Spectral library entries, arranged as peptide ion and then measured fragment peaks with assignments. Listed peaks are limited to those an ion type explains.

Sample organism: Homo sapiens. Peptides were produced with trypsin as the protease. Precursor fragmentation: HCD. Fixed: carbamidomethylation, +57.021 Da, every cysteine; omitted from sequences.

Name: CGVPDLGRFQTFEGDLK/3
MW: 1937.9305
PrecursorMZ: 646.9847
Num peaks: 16
147.113 25 y(1)
190.064 14 a(2)
201.123 21 internal DL-CO
213.087 12 internal PD
218.059 79 b(2)
229.118 12 internal DL
260.196 45 y(2)
289.132 27 a(3)
317.128 59 b(3)
432.248 10 y(4)
541.610 7 y(14) 3+
649.326 6 y(11) 2+
705.871 35 y(12) 2+
763.386 12 y(13) 2+
803.401 8 y(14)-NH3 2+
811.912 100 y(14) 2+
Match confidence: 99%

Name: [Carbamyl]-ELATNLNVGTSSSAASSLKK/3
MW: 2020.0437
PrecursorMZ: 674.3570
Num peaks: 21
145.061 24 a(1)
173.056 100 b(1)
173.092 40 internal AT
216.098 14 internal TN
228.135 14 internal NL
286.139 55 b(2)
357.176 22 b(3)
668.858 21 y(14) 2+
725.399 15 y(15) 2+
782.418 17 y(16) 2+
824.436 12 y(17)-NH3 2+
832.942 63 y(17) 2+
859.456 8 y(18)-H2O 2+
859.955 22 y(18)-NH3 2+
868.465 39 y(18) 2+
925.003 17 y(19) 2+
965.526 7 y(10)
1066.567 7 y(11)
1123.595 51 y(12)
1222.657 6 y(13)
1336.703 13 y(14)
Match confidence: 99%

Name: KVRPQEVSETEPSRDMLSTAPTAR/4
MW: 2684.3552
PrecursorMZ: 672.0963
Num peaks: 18
101.071 15 Imm-Q
175.119 21 y(1)
222.631 21 y(4) 2+
369.715 14 b(6) 2+
419.248 22 b(7) 2+
444.255 58 y(4)
515.295 14 y(5)
616.344 12 y(6)
667.839 13 precursor-NH3 4+
701.857 100 y(13) 2+
703.371 27 y(7)
738.425 16 b(6)
766.379 19 y(14) 2+
816.902 46 y(15) 2+
853.091 15 y(23) 3+
853.430 25 y(23) 3+ 13C
881.425 17 y(16) 2+
924.939 54 y(17) 2+
Match confidence: 99%